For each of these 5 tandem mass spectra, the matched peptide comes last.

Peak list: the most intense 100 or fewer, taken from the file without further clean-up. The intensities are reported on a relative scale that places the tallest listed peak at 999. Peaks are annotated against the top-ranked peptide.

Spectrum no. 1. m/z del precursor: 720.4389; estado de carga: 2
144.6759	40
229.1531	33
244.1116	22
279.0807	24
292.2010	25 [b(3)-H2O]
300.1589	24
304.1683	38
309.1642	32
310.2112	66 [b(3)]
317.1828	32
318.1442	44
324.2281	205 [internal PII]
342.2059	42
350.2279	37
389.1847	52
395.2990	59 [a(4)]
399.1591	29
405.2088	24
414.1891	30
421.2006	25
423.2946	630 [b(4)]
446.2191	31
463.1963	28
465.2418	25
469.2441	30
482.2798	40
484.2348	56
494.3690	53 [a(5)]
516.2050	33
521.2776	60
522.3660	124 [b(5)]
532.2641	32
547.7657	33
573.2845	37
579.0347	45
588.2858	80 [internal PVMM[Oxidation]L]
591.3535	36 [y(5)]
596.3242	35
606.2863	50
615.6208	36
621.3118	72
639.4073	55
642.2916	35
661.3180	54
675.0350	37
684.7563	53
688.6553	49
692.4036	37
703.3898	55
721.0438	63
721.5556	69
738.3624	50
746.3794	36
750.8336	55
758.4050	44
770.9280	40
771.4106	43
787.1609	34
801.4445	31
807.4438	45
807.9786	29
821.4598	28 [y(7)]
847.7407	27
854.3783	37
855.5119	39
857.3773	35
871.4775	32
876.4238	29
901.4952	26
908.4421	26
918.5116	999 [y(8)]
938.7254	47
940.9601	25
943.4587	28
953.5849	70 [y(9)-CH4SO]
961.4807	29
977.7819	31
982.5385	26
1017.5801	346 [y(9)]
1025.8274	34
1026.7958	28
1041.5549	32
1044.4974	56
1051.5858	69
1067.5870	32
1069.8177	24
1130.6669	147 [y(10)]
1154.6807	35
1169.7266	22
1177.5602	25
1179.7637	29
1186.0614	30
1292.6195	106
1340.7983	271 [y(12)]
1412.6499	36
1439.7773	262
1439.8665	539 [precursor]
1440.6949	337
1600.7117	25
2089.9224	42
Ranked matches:
#1 VPIIVPVMM[Oxidation]LAIK	probable, 95%

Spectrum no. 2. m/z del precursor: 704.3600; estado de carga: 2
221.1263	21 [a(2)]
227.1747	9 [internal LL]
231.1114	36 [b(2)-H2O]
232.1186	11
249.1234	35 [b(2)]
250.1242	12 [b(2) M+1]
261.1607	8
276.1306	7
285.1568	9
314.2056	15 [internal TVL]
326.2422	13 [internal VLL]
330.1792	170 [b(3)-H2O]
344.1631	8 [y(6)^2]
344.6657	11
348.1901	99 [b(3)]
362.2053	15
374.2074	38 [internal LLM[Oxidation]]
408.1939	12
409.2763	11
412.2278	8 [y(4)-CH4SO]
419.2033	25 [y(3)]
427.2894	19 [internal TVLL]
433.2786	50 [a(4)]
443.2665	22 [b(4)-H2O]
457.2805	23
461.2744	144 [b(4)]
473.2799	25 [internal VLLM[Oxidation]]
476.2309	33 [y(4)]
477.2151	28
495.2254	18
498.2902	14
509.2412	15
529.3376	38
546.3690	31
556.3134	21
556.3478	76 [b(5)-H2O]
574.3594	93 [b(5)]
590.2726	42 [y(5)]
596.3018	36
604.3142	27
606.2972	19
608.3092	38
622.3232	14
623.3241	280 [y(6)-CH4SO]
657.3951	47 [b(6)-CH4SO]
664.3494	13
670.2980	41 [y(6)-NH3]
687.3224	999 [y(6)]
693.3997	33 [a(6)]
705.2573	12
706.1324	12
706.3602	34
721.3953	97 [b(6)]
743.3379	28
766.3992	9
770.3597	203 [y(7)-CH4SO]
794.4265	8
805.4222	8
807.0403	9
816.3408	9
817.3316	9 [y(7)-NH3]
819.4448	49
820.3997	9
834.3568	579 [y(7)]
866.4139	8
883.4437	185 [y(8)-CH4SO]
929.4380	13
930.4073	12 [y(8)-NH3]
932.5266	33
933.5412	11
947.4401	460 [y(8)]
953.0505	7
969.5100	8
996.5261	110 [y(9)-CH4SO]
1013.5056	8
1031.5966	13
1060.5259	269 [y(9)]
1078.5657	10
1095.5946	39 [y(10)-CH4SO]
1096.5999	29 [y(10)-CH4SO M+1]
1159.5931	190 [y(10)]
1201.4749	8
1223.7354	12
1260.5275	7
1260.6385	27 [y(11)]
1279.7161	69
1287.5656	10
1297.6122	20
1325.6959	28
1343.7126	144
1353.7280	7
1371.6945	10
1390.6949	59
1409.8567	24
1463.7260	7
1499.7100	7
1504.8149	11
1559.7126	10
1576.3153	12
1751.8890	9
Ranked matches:
#1 FTVLLM[Oxidation]PNGPM[Oxidation]R	secure, 99%

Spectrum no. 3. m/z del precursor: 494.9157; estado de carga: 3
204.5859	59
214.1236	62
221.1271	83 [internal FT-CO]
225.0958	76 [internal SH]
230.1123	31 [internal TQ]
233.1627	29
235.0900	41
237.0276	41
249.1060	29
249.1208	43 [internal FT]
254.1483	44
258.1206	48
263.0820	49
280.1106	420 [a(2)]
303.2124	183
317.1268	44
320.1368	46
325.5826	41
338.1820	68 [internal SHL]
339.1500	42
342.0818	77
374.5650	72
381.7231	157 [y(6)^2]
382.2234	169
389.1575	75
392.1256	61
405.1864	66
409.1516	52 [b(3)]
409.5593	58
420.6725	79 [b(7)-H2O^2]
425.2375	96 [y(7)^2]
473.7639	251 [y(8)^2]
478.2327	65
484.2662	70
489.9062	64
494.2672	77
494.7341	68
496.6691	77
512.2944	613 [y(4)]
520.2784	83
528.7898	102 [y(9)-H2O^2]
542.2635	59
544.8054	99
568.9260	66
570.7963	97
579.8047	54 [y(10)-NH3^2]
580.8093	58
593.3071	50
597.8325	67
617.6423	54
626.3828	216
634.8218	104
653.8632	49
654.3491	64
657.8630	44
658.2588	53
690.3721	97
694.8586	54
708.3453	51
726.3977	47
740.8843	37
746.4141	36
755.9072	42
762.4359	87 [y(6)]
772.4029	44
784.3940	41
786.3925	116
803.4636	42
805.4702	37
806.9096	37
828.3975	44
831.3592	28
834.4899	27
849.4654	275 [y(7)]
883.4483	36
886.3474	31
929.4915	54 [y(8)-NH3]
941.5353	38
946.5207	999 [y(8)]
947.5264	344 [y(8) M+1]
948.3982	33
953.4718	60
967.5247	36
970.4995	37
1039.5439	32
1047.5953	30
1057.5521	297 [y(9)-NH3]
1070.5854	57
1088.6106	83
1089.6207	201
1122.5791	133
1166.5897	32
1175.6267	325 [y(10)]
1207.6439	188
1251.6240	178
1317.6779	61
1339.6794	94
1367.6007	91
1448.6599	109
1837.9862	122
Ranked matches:
#1 C[Carbamidomethyl]FTQPSHLSIHR	secure, 99%

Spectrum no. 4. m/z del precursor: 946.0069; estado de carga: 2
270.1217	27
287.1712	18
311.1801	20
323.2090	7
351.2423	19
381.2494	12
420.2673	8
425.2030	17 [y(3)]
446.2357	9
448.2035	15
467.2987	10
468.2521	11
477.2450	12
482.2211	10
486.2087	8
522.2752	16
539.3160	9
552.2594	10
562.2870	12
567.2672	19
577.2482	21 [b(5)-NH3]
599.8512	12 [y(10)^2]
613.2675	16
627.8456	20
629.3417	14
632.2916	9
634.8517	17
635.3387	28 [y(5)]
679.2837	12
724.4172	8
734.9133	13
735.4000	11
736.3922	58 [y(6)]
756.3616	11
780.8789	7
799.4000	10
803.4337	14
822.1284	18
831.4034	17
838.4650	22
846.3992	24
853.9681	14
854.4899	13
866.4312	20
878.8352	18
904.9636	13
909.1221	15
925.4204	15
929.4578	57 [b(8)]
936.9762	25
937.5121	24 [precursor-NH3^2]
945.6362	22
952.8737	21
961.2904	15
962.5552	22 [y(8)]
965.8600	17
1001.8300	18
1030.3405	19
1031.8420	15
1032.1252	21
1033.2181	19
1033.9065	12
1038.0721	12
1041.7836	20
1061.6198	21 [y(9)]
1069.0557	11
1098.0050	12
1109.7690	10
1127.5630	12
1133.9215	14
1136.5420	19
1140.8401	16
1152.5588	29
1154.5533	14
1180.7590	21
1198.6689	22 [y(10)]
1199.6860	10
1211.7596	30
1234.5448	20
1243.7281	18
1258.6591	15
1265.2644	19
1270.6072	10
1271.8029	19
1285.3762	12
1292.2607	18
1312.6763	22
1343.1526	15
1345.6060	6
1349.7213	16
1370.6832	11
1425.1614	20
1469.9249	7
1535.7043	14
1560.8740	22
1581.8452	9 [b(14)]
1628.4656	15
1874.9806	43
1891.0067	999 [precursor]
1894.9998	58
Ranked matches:
#1 GQFNFVHVIITPLDYK	probable, 90%

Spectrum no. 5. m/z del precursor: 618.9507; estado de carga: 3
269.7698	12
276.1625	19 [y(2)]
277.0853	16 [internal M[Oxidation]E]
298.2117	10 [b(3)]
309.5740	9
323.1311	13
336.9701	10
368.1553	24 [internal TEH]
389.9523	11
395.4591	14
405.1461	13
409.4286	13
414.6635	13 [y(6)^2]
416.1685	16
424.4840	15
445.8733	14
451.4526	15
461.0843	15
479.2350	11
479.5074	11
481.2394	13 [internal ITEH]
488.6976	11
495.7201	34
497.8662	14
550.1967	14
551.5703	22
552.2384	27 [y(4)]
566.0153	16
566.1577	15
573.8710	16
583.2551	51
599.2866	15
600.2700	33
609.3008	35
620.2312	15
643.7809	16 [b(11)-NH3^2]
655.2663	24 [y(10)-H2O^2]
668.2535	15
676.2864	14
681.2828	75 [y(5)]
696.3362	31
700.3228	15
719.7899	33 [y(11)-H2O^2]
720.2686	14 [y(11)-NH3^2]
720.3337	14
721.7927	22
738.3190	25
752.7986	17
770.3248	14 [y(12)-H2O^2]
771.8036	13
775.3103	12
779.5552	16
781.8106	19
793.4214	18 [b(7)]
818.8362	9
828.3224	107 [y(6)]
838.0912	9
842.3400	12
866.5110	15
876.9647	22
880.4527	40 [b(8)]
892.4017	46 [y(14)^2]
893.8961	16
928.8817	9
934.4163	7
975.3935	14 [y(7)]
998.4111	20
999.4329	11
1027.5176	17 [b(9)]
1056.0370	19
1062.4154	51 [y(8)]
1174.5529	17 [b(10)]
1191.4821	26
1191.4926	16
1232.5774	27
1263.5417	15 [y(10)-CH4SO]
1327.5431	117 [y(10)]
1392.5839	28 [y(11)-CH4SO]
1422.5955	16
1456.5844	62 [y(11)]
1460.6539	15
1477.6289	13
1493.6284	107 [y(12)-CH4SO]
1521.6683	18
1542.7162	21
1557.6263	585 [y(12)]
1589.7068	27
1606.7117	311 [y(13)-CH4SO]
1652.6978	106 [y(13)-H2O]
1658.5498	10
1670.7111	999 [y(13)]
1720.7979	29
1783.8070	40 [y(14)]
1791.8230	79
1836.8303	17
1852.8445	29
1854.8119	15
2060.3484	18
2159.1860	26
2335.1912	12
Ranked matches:
#1 ALITEHQSFM[Oxidation]EEM[Oxidation]TR	secure, 99%

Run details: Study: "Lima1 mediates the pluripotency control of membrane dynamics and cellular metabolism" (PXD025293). The biological material was derived from Mus musculus. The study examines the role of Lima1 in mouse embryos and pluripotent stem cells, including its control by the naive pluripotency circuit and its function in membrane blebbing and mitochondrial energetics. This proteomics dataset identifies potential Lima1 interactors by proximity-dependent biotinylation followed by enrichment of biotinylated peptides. The proteins were cleaved with trypsin. Acquired on timsTOF Pro. Multiply charged fragments may be listed at their singly charged m/z, since the data were charge-deconvoluted.